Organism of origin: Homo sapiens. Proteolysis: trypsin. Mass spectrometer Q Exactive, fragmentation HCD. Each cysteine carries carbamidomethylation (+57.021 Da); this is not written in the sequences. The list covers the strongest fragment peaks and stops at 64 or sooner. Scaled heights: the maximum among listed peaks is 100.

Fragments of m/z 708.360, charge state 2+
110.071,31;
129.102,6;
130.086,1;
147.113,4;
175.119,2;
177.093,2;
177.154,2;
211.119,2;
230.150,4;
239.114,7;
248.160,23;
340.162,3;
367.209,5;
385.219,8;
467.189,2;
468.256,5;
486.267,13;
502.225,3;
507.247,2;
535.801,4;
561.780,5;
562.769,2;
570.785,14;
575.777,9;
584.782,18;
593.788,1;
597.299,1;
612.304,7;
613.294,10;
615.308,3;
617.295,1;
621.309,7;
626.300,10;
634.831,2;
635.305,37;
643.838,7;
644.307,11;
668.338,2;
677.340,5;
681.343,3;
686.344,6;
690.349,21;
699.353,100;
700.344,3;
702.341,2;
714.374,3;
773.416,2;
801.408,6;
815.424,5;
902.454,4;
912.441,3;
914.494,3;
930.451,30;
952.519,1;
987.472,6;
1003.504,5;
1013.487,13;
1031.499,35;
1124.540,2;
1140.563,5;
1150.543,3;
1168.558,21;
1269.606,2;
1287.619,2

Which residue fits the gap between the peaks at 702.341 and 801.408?
The two peaks differ by 99.067; this matches valine (V), residue mass 99.068.

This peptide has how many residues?
12 residues long.

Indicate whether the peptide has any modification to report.
The answer is no.

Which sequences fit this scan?
ESERVTVETHTK (confident)

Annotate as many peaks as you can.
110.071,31 imm. H;
129.102,6 y1-H2O;
130.086,1 y1-NH3;
147.113,4 y1;
175.119,2 none;
177.093,2 none;
177.154,2 none;
211.119,2 int TH-CO;
230.150,4 y2-H2O;
239.114,7 int TH;
248.160,23 y2;
340.162,3 int THT;
367.209,5 y3-H2O;
385.219,8 y3;
467.189,2 none;
468.256,5 y4-H2O;
486.267,13 y4;
502.225,3 b4;
507.247,2 b9-H2O++;
535.801,4 y9++;
561.780,5 none;
562.769,2 none;
570.785,14 none;
575.777,9 b10-H2O++;
584.782,18 b10++;
593.788,1 none;
597.299,1 y5-H2O;
612.304,7 none;
613.294,10 none;
615.308,3 y5;
617.295,1 none;
621.309,7 none;
626.300,10 b11-H2O++;
634.831,2 y11-H2O++;
635.305,37 b11++;
643.838,7 y11++;
644.307,11 none;
668.338,2 none;
677.340,5 none;
681.343,3 none;
686.344,6 none;
690.349,21 none;
699.353,100 prec-H2O++;
700.344,3 none;
702.341,2 b6;
714.374,3 y6;
773.416,2 a7;
801.408,6 b7;
815.424,5 y7;
902.454,4 a8;
912.441,3 b8-H2O;
914.494,3 y8;
930.451,30 b8;
952.519,1 none;
987.472,6 none;
1003.504,5 a9;
1013.487,13 b9-H2O;
1031.499,35 b9;
1124.540,2 none;
1140.563,5 a10;
1150.543,3 b10-H2O;
1168.558,21 b10;
1269.606,2 b11;
1287.619,2 none

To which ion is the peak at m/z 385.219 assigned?
The peak at m/z 385.219 is assigned to y3, which represents the last 3 residues (HTK), charge 1+.

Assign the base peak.
The peak at m/z 699.353 comes from prec-H2O++, that is, the whole peptide after loss of water.